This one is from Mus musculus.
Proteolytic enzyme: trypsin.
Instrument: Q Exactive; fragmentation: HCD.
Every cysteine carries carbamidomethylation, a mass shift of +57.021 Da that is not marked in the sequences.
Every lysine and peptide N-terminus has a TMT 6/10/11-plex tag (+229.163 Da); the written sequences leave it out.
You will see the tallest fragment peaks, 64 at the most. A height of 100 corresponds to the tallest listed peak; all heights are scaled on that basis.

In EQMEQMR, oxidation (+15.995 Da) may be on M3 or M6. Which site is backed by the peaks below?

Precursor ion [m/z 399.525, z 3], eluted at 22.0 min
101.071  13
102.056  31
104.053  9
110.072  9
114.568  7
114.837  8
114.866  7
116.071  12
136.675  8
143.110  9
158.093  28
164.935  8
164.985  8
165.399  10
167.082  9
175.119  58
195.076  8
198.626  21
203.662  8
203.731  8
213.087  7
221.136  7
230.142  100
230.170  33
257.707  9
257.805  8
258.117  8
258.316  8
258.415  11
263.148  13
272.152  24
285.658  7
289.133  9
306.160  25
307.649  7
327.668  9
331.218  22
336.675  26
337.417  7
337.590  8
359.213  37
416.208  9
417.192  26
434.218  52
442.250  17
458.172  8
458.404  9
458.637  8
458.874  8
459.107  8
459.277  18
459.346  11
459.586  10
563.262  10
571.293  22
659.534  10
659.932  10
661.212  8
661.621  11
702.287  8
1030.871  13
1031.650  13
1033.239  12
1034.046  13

y2 at 306.160, y3 at 434.218 and y4 at 563.262 can be matched with the modification on M3, but not with it on M6. site: M3 | peptide: EQM[Oxidation]EQMR.

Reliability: firm
Peak labels: imm Q = 101.07, imm E = 102.06, imm M = 104.05, y1-NH3 = 158.09, y1 = 175.12, tag ion = 230.17, y2-NH3 = 289.13, y2 = 306.16, a1 = 331.22, b1 = 359.21, y3-H2O = 416.21, y3-NH3 = 417.19, y3 = 434.22, a2 = 459.28, y4 = 563.26